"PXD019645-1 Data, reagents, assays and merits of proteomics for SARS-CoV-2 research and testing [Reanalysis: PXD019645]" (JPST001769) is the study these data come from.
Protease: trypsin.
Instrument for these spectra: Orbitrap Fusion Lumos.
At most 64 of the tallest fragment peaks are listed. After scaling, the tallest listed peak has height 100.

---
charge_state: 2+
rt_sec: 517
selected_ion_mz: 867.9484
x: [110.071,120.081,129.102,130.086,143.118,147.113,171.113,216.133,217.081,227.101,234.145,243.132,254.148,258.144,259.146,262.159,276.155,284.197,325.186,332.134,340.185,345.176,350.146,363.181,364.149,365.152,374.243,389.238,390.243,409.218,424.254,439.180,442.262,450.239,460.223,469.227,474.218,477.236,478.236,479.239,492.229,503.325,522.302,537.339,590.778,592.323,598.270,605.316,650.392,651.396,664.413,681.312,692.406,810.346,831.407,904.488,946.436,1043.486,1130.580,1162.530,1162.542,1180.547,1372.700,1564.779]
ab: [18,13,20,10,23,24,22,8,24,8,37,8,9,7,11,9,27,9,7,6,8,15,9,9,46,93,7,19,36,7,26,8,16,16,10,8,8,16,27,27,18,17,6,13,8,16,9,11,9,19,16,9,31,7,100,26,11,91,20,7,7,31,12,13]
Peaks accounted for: {"imm(H)": 110.07, "y1-H2O": 129.10, "y1-NH3": 130.09, "a2": 143.12, "y1": 147.11, "b2": 171.11, "y2-H2O": 216.13, "internal ES": 217.08, "internal PE": 227.10, "y2": 234.15, "internal EI": 243.13, "b3": 284.20, "internal PEI": 340.19, "y3-H2O": 345.18, "internal HPD": 350.15, "internal GTIH": 409.22, "b5-H2O": 424.25, "internal PDPE": 439.18, "b5": 442.26, "internal PEIE": 469.23, "y4-H2O": 474.22, "y4": 492.23, "b6-H2O": 537.34, "y10 2+": 590.78, "internal PEIEE": 598.27, "y5": 605.32, "a7": 664.41, "internal PDPEIE": 681.31, "b7": 692.41, "y7": 831.41, "b9": 904.49, "y8": 946.44, "y9": 1043.49, "b11": 1130.58, "y10-H2O": 1162.54, "y10": 1180.55, "b13": 1372.70, "y14": 1564.78}
Peptide: AVLGTIHPDPEIEESK
Estimated confidence: 0.99
Modifications: none
Calculated mass: 1733.8836 Da
Precursor error: -0.8 ppm
Bonds covered: 12 of 15
Residues whose order the peaks leave open: A1-V2, G4-T5, P10-E11